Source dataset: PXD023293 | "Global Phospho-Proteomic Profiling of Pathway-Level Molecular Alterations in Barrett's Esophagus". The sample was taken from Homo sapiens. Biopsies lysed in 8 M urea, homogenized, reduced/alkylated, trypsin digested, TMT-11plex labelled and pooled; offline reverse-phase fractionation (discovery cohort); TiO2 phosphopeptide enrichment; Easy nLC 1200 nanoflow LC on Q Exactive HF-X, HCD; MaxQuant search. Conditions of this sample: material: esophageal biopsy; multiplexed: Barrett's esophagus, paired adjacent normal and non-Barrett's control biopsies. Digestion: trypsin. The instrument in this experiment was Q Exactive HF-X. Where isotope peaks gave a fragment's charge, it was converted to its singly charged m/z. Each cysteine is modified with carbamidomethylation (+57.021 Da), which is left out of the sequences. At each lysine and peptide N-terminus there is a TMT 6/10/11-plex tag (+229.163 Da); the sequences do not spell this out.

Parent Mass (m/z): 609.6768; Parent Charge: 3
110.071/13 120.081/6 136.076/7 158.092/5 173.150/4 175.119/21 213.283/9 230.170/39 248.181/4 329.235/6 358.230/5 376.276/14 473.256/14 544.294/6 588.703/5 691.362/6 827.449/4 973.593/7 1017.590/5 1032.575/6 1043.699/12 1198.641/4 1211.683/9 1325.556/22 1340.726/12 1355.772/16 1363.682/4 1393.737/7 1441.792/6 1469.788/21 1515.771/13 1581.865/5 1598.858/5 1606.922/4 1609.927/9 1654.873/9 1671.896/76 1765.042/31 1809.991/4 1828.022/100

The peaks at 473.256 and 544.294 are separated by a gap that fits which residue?
A residue mass of 71.037, that of alanine (A), matches the observed gap of 71.038.

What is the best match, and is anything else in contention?
QDAFYKEQLAR (99%)

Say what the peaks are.
y1+ +R	175.119
y6+	973.593
y10+	1469.788
b1+ +Q	358.230
b2+ +D	473.256
b3+ +A	544.294
b4+ +F	691.362
b6+ +YK	1211.683
b7+ +E	1340.726
b9+ +QL	1581.865
y1-NH3+	158.092
F immonium	120.081
Y immonium	136.076
intact tag	230.170

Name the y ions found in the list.
y1, y6 and y10.

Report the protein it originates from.
MICOS complex subunit MIC19 (CHCHD3, Q9NX63), residues 137 to 147.

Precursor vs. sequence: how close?
Taking 609.6770 as the calculated m/z, the error equals -0.4 ppm.